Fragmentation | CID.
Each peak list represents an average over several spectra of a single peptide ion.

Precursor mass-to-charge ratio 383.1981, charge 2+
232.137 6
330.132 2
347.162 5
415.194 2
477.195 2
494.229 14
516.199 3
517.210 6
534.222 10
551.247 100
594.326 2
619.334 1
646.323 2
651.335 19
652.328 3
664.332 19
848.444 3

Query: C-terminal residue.
Arginine, written R.

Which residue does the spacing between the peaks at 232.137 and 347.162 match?
A gap of 115.025 fits aspartate (D), residue mass 115.027.

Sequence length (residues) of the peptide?
The peptide has 7 residues.

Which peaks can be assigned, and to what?
y2 (232.137); y3 (347.162); y4 (494.229); y5 (551.247); y6 (664.332); y3-17 (330.132); y5-17 (534.222); y6-18 (646.323)

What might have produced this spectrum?
TLGFDGR
How sure: very high, 99%

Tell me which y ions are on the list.
y2, y3, y4, y5 and y6.

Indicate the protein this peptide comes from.
Pyruvate, phosphate dikinase regulatory protein, chloroplastic (PDRP1, Q195N6), residues 356 to 362.